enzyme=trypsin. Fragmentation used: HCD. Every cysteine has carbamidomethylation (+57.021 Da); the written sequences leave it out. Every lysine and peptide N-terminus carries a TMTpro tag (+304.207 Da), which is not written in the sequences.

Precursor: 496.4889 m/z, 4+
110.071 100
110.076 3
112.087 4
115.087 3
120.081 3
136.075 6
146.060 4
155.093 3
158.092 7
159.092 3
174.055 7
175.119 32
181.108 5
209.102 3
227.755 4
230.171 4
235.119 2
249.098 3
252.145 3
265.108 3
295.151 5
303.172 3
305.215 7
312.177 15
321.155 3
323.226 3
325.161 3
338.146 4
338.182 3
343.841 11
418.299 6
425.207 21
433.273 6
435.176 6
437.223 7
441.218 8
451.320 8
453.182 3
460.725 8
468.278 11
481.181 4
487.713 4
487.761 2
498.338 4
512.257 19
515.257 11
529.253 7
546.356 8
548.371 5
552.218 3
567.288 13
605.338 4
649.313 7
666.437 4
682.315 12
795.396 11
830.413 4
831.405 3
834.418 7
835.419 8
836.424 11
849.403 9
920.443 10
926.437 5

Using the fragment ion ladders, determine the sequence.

Precursor: m/z 496.4889; charge: 4+; neutral mass: 1981.926 Da.

y series (read from the C-terminus; start 19.018, water plus a proton):
y1 175.119: +156.101 = R
y2 338.182: +163.063 = Y
y4 567.288: +229.106 = a gap, perhaps Q + T
y5 682.315: +115.027 = D
y6 795.396: +113.081 = L/I
y7 926.437: +131.041 = M
Final y -> MH+: 1056.50 = a gap (residues unknown)

Take a proton (1.007) as the start and read the b series from the N-terminus:
b1 468.278: +467.271 = Y with the terminal +304.21
b2 605.338: +137.060 = H
b4 849.403: +244.065 = a gap, perhaps D + E
b5 920.443: +71.040 = A

Across the two ladders, b 920.443 to the complement of y 926.437: 137.06 = H

Together the steps give YH<244.065>AHMLD<229.106>YR, with each open stretch written as its mass. Mass does not tell L from I, so L stands for either.

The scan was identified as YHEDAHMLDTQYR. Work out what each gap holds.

244.065 = ED (calculated 244.070)
229.106 = TQ (calculated 229.106)
Total: 1981.928 Da calculated, 1981.926 Da from the precursor.

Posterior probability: 0.99
Ions assigned:
* 110.071 = imm H
* 175.119 = y1
* 425.207 = b4(2+)
* 567.288 = y4
* 682.315 = y5
* 795.396 = y6
* 468.278 = b1
* 920.443 = b5
* 849.403 = b4
* 460.725 = b5(2+)
* 305.215 = cleaved tag
* 529.253 = b6(2+)
* 158.092 = y1-NH3
* 136.075 = imm Y
* 926.437 = y7
* 181.108 = internal-AH-CO
* 605.338 = b2
* 112.087 = imm R-NH3
* 209.102 = internal-AH
* 303.172 = b2(2+)
* 338.182 = y2
* 321.155 = y2-NH3